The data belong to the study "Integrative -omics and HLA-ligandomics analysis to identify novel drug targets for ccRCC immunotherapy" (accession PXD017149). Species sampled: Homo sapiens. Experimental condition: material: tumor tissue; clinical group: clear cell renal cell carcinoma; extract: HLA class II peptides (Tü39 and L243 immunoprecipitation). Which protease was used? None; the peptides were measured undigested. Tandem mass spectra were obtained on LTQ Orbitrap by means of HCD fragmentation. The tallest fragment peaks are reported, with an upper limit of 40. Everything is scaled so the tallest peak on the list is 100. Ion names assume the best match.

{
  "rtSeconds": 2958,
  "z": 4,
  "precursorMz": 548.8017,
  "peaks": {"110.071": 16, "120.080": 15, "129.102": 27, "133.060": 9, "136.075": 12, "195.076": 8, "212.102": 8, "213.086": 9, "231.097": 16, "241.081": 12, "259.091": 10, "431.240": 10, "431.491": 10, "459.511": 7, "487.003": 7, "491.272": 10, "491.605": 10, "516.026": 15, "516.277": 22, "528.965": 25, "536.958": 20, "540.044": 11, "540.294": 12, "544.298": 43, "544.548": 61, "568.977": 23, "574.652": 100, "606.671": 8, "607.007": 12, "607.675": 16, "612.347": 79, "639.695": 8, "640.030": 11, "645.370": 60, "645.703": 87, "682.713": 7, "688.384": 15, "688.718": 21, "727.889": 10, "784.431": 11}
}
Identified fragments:
m/z 110.071: immonium H
m/z 136.075: immonium Y
m/z 231.097: a2
m/z 241.081: b2-H2O
m/z 259.091: b2
m/z 459.511: y14^4+
m/z 491.272: y11^3+
m/z 491.605: y11^3+ M+1
m/z 528.965: y12^3+
m/z 544.298: prec-H2O^4+
m/z 544.548: prec-NH3^4+
m/z 574.652: y13^3+
m/z 612.347: y14^3+
m/z 645.370: y15^3+
m/z 645.703: y15^3+ M+1
m/z 688.384: y16^3+
m/z 688.718: y16^3+ M+1
m/z 727.889: y11-NH3^2+
m/z 784.431: y12-NH3^2+
Candidate peptides:
  EEVLHLLRYRNWHARSL | 90%
Modified residues: none | Formula: C99H154N32O25 | Matched intensity: 69% | Cleavages seen: 6 of 16 | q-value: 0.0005 | Measured neutral mass: 2191.178 Da | Residues whose order the peaks leave open: L7-L17